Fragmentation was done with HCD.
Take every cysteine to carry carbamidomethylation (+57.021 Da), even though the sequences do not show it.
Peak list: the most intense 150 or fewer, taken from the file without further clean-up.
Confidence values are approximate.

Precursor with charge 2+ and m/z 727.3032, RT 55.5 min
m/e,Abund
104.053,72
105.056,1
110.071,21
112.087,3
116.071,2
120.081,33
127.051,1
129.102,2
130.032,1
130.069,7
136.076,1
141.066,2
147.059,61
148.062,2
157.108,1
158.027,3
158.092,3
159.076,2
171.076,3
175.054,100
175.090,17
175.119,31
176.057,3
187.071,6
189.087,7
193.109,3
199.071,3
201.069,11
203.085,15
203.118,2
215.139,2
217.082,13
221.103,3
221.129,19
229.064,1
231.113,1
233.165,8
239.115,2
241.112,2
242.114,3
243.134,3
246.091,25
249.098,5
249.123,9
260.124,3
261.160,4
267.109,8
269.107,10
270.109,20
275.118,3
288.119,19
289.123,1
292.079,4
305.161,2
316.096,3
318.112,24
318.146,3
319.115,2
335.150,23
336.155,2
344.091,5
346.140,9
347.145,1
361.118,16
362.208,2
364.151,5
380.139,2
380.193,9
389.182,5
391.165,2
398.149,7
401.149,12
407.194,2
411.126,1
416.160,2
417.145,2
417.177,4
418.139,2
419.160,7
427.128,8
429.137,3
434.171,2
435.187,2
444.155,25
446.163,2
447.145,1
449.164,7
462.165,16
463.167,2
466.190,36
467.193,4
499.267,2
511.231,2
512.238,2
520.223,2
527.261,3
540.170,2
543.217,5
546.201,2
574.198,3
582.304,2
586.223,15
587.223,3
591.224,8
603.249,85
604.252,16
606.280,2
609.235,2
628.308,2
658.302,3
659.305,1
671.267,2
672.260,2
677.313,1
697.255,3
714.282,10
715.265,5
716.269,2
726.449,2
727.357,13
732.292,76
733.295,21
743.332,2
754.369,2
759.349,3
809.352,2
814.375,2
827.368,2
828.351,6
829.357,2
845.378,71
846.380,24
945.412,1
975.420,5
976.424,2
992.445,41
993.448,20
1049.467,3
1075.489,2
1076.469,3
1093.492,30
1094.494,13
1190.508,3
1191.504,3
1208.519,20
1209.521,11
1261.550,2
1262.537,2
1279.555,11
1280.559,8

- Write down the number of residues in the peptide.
  11 amino acid residues.

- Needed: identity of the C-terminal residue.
  Arginine, i.e. R.

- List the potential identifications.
  [+43.0058]-MADTFLEHMCR
Est. probability: 0.99
Alternatives: none found

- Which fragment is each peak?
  {"104.05": "imm(M)", "105.06": "imm(M) isotope", "110.07": "imm(H)", "112.09": "imm(R-NH3)", "120.08": "imm(F)", "147.06": "a1", "148.06": "a1 isotope", "157.11": "y1-H2O", "158.09": "y1-NH3", "159.08": "internal-AD-CO", "175.05": "b1", "175.12": "y1", "176.06": "b1 isotope", "187.07": "internal-AD", "189.09": "internal-DT-CO", "199.07": "internal-DT-H2O", "215.14": "internal-LE-CO", "217.08": "internal-DT", "221.13": "internal-TF-CO", "231.11": "internal-TF-H2O", "233.17": "internal-FL-CO", "239.12": "internal-EH-CO", "241.11": "internal-HM-CO", "243.13": "internal-LE", "246.09": "b2", "249.10": "internal-EH-H2O", "249.12": "internal-TF", "261.16": "internal-FL", "267.11": "internal-EH", "269.11": "internal-HM", "270.11": "internal-ADT-H2O", "288.12": "internal-ADT", "289.12": "internal-ADT isotope", "292.08": "internal-MC", "335.15": "y2", "336.16": "y2 isotope", "346.14": "internal-DTF-H2O", "347.15": "internal-DTF-H2O isotope", "361.12": "b3", "362.21": "internal-TFL", "364.15": "internal-DTF", "380.14": "internal-EHM-H2O", "380.19": "internal-LEH", "398.15": "internal-EHM", "429.14": "internal-HMC", "434.17": "a4", "435.19": "internal-ADTF", "444.16": "b4-H2O", "449.16": "y3-NH3", "462.17": "b4", "463.17": "b4 isotope", "466.19": "y3", "467.19": "y3 isotope", "511.23": "internal-LEHM", "527.26": "internal-FLEH", "586.22": "y4-NH3", "587.22": "y4-NH3 isotope", "591.22": "b5-H2O", "603.25": "y4", "604.25": "y4 isotope", "609.24": "b5", "714.28": "y5-H2O", "715.27": "y5-NH3", "716.27": "y5-NH3 isotope", "732.29": "y5", "733.30": "y5 isotope", "827.37": "y6-H2O", "828.35": "y6-NH3", "829.36": "y6-NH3 isotope", "845.38": "y6", "846.38": "y6 isotope", "975.42": "y7-NH3", "976.42": "y7-NH3 isotope", "992.45": "y7", "993.45": "y7 isotope", "1075.49": "y8-H2O", "1076.47": "y8-NH3", "1093.49": "y8", "1094.49": "y8 isotope", "1190.51": "y9-H2O", "1191.50": "y9-NH3", "1208.52": "y9", "1209.52": "y9 isotope", "1261.55": "y10-H2O", "1262.54": "y10-NH3", "1279.56": "y10", "1280.56": "y10 isotope"}

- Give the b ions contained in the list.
  b1, b2, b3, b4 and b5.

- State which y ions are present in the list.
  y1, y2, y3, y4, y5, y6, y7, y8, y9 and y10.

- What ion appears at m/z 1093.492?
  m/z 1093.492 is y8: the last 8 residues (TFLEHMCR), charge 1+.